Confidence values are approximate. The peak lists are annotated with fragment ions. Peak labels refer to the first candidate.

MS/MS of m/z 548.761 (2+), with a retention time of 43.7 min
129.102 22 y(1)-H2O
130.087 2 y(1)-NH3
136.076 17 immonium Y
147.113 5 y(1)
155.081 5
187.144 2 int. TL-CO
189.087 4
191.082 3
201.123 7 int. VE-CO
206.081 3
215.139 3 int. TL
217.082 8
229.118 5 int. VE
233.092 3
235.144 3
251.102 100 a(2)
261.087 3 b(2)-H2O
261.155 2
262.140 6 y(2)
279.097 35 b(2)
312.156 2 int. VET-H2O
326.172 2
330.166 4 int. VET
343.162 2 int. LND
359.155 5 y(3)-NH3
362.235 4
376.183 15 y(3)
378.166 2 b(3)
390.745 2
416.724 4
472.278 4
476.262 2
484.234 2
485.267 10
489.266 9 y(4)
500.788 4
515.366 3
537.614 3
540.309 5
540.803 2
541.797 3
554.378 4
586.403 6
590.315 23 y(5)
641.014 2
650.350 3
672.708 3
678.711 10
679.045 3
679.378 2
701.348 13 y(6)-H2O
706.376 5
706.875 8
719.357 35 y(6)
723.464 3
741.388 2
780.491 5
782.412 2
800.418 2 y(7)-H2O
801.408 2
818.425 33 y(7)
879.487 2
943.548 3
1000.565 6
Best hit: DYVETLNDK
Certainty: very strong
Mods: none
Elemental formula: C47H73N11O19
Calculated mass: 1095.5084 Da
Matched intensity: 70%
Bonds covered: 7 of 8

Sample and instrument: Protease for the digest: trypsin. The instrument was Orbitrap Exploris 480, and the fragmentation method was HCD.